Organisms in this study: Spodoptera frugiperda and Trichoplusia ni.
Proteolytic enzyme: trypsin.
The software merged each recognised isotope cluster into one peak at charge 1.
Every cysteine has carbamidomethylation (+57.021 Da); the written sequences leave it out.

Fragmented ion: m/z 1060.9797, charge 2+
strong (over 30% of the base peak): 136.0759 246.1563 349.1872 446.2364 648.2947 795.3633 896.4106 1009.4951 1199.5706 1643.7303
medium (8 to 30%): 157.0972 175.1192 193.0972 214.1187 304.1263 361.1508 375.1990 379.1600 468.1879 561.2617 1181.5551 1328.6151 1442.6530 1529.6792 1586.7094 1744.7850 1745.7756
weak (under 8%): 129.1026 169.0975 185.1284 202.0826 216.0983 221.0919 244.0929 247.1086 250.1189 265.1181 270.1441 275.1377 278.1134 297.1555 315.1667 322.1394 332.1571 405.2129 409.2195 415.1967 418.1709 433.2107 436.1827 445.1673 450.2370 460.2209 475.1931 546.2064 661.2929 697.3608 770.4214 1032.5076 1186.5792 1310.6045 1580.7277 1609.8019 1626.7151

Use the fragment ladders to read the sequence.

The neutral mass is 2119.945 Da for the 2+ precursor at m/z 1060.9797.

y-ion ladder, read starting at the C-terminus, from H2O plus a proton (19.018):
y1 175.1192: +156.1014 = R
y2 246.1563: +71.0371 = A
y3 375.1990: +129.0427 = E
y4 446.2364: +71.0374 = A
y5 561.2617: +115.0253 = D
y6 648.2947: +87.0330 = S
y7 795.3633: +147.0686 = F
y8 896.4106: +101.0473 = T
y9 1009.4951: +113.0845 = L/I
y10 1199.5706: +190.0755 = W(+3.99)
y11 1328.6151: +129.0445 = E
y12 1442.6530: +114.0379 = N
y13 1529.6792: +87.0262 = S
y14 1586.7094: +57.0302 = G
y15 1643.7303: +57.0209 = G
y16 1744.7850: +101.0547 = T
Remaining mass between the last y ion and MH+: 376.17 = a stretch that the mass alone does not identify

b series (read from the N-terminus; start 1.007, a proton):
b ion 157.0972: +156.0899 = possibly R, or G + V (order not shown)
b ion 214.1187: +57.0215 = G

Between the cleavages of b 214.1187 and y 1744.7850, by the precursor mass: 163.06 = Y

What the steps support is [156.0899 Da]GYTGGSNEW(+3.99)LTFSDAEAR; they leave the rest open. Leu and Ile weigh the same, so both are written L.

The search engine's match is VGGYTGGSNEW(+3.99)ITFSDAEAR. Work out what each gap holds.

Gap 156.0899 -> VG (156.090)
Calculated mass 2119.945 Da; observed 2119.945 Da.

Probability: 90%
Explained peaks:
129.1026: a2
136.0759: imm(Y)
157.0972: b2
175.1192: y1
193.0972: int GY-CO
202.0826: int SN
214.1187: b3
216.0983: int TGG
221.0919: int GY
244.0929: int NE
246.1563: y2
247.1086: int YT-H2O
265.1181: int YT
278.1134: int GGY
304.1263: int GYT-H2O
322.1394: int GYT
375.1990: y3
379.1600: int GGYT
405.2129: int W(+3.99)IT
415.1967: int EW(+3.99)I-H2O
433.2107: int EW(+3.99)I
446.2364: y4
460.2209: b5-H2O
561.2617: y5
648.2947: y6
661.2929: b8-H2O
795.3633: y7
896.4106: y8
1009.4951: y9
1181.5551: y10-H2O
1199.5706: y10
1310.6045: y11-H2O
1328.6151: y11
1442.6530: y12
1529.6792: y13
1586.7094: y14
1626.7151: y15-NH3
1643.7303: y15
1744.7850: y16
1745.7756: y16 iso1